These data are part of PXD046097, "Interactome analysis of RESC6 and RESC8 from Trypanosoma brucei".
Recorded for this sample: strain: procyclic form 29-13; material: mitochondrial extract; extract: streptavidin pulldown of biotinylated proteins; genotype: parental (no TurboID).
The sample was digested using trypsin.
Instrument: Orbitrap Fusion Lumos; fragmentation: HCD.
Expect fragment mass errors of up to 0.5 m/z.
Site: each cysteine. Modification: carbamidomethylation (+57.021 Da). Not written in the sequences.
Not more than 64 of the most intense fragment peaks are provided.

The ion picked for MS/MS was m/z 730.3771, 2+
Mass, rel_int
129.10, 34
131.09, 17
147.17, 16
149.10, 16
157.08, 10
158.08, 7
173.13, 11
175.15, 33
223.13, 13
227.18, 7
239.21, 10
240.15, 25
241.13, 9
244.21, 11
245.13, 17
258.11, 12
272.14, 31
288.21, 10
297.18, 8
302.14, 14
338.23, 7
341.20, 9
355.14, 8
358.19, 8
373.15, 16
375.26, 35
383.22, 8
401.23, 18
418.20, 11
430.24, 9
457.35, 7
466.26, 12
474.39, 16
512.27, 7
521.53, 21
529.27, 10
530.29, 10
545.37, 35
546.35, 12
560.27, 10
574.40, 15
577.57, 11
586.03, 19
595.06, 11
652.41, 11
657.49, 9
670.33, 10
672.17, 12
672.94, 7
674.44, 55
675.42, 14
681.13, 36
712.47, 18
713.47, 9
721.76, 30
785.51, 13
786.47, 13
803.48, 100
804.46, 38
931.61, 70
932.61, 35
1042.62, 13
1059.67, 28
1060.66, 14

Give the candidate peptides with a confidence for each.
VGDEQKEEAVSLR [confident]

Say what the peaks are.
  175.15 y1
  288.21 y2
  375.26 y3
  474.39 y4
  545.37 y5
  674.44 y6
  803.48 y7
  931.61 y8
  1059.67 y9
  595.06 y10++
  652.41 y11++
  681.13 y12++
  157.08 b2
  272.14 b3
  401.23 b4
  529.27 b5
  358.19 y3-NH3
  785.51 y7-H2O
  1042.62 y9-NH3
  383.22 b4-H2O
  512.27 b5-NH3
  129.10 a2
  244.21 a3
  373.15 a4
  657.49 b6 or y6-NH3
  786.47 b7 or y7-NH3
  546.35 y5 M+1
  675.42 y6 M+1
  804.46 y7 M+1
  932.61 y8 M+1
  1060.66 y9 M+1

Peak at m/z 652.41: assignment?
m/z 652.41 represents y11++, namely the last 11 residues (DEQKEEAVSLR), charge 2+.

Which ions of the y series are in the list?
y1, y2, y3, y4, y5, y6, y7, y8, y9, y10, y11 and y12.